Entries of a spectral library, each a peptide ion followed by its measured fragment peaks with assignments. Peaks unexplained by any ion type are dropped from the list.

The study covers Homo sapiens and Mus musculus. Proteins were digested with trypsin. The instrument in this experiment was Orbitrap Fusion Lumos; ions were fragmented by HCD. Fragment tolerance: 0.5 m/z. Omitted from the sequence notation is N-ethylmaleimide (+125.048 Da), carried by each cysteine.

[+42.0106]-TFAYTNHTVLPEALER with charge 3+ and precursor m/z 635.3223
[175.2]=14 y1
[263.1]=100 a2
[273.1]=33 b2-H2O
[291.2]=21 b2
[357.8]=43 y6^2
[362.3]=17 b3
[488.2]=28 y4
[617.4]=24 y5
[714.4]=84 y6
[771.7]=34 y13^2
[807.7]=68 y14^2
[827.5]=37 y7
[828.5]=19 y7 M+1
[881.0]=17 y15^2
[926.6]=35 y8
[1027.6]=44 y9
[1028.6]=23 y9 M+1
Assignment confidence: 85%

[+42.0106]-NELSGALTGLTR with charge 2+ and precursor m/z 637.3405
[129.1]=11 a1
[175.1]=7 y1
[258.2]=16 a2
[268.2]=27 b2-H2O
[286.1]=49 b2
[399.2]=12 b3
[400.2]=3 b3 M+1
[446.2]=7 y4
[486.2]=5 b4
[547.3]=13 y5
[548.3]=5 y5 M+1
[643.3]=4 y6-NH3
[660.4]=17 y6
[661.4]=8 y6 M+1
[731.4]=8 y7
[788.5]=30 y8
[875.5]=100 y9
[876.5]=58 y9 M+1
[988.6]=32 y10
[989.6]=25 y10 M+1
Assignment confidence: 85%